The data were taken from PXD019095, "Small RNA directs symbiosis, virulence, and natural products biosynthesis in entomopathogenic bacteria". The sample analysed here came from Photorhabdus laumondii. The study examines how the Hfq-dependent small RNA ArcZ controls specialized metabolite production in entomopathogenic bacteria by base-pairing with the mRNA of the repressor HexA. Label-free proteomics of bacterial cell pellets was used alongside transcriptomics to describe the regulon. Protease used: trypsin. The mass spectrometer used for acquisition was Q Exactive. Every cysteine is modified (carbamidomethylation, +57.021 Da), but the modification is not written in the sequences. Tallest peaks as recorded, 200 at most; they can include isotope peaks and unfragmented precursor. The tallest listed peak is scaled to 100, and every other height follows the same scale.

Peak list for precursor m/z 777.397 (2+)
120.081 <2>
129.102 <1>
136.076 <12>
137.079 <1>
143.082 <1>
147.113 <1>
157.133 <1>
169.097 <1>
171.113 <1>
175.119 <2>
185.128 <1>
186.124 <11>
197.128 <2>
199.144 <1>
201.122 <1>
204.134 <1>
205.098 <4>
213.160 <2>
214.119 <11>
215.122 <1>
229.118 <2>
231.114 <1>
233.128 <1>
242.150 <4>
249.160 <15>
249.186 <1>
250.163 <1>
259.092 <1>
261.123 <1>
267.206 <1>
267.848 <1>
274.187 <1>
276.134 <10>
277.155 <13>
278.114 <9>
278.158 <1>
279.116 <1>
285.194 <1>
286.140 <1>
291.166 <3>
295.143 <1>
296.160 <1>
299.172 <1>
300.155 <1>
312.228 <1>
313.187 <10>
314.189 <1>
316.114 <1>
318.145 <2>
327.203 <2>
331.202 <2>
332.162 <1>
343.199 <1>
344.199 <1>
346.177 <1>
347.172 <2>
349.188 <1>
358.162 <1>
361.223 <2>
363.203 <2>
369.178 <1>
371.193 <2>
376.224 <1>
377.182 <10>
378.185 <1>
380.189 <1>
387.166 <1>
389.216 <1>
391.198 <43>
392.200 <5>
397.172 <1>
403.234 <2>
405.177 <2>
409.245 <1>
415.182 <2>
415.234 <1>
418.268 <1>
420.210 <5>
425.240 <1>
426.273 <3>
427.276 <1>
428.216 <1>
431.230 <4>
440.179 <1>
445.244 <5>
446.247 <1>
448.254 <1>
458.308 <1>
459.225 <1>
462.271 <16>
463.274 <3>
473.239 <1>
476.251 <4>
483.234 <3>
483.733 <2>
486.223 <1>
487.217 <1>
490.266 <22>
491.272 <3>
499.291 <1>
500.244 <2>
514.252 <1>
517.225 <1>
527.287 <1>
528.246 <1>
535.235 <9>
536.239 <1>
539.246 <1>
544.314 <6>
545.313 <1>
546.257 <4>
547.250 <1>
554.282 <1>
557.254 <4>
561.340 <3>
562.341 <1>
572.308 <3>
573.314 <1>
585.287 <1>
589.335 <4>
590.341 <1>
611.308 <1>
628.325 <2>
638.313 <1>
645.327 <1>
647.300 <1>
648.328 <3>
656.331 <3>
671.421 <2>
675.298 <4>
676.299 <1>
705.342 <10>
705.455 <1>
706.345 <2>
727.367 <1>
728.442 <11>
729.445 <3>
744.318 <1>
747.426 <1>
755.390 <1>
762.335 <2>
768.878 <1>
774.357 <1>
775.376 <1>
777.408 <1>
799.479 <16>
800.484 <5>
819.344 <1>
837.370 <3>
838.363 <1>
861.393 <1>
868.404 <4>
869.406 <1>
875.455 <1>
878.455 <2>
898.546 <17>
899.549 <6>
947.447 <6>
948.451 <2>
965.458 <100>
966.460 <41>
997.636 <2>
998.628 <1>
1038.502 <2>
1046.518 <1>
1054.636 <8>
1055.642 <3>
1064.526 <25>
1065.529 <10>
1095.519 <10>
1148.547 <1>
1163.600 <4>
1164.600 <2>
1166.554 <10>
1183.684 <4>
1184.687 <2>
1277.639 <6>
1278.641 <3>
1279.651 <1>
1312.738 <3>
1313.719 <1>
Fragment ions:
129.102 → y1-H2O
136.076 → immonium Y
137.079 → immonium Y+i
147.113 → y1
171.113 → int(GI)
186.124 → y2-H2O
197.128 → int(VP)
199.144 → int(VV)
201.122 → int(ID-CO)
204.134 → y2
214.119 → int(NV)
215.122 → int(NV)+i
229.118 → int(ID)
233.128 → int(PY-CO)
249.160 → a2
250.163 → a2+i
261.123 → int(PY)
277.155 → b2
278.114 → int(YN)
278.158 → b2+i
279.116 → int(YN)+i
286.140 → int(GID)
291.166 → y3
313.187 → int(NVV)
314.189 → int(NVV)+i
318.145 → int(PYG)
358.162 → int(IDE)
363.203 → a3
377.182 → int(YNV)
378.185 → int(YNV)+i
391.198 → b3
392.200 → b3+i
415.182 → int(GIDE)
420.210 → y4
431.230 → int(PYGI)
462.271 → a4
463.274 → a4+i
473.239 → b4-NH3
476.251 → int(YNVV)
483.234 → y9²⁺
483.733 → y9²⁺+i
490.266 → b4
491.272 → b4+i
517.225 → y5-H2O
535.235 → y5
536.239 → y5+i
546.257 → int(PYGID)
561.340 → a5
562.341 → a5+i
572.308 → b5-NH3
573.314 → b5-NH3+i
589.335 → b5
590.341 → b5+i
675.298 → int(PYGIDE)
676.299 → int(PYGIDE)+i
705.342 → y7
706.345 → y7+i
768.878 → prec-NH3²⁺
777.408 → prec²⁺
868.404 → y8
869.406 → y8+i
947.447 → y9-H2O
948.451 → y9-H2O+i
965.458 → y9
966.460 → y9+i
1046.518 → y10-H2O
1064.526 → y10
1065.529 → y10+i
1163.600 → y11
1164.600 → y11+i
1277.639 → y12
1278.641 → y12+i
1279.651 → y12+2i
Peptide call: LYNVVPYGIDESGK
Probability correct: 99%
Molecular formula: C71H108N16O23
Monoisotopic mass: 1552.7773 Da
Intensity explained: 68%
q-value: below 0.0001
Taxon: Photorhabdus laumondii
Neutral mass: 1552.779 Da
Residues whose order the peaks leave open: L1-Y2, G8-I9
Another precursor seems to contribute: AAVEEGVVAGGGVALVR (2+, m/z 777.44): b2 143.082, y1 175.119, b3 242.150, y2 274.187, b4 371.193, y4 458.308, b6 557.254, b7 656.331, y7 671.421, y8 728.442, b8 755.390, y9 799.479, y10 898.546, y12 1054.636, y13 1183.684, y14 1312.738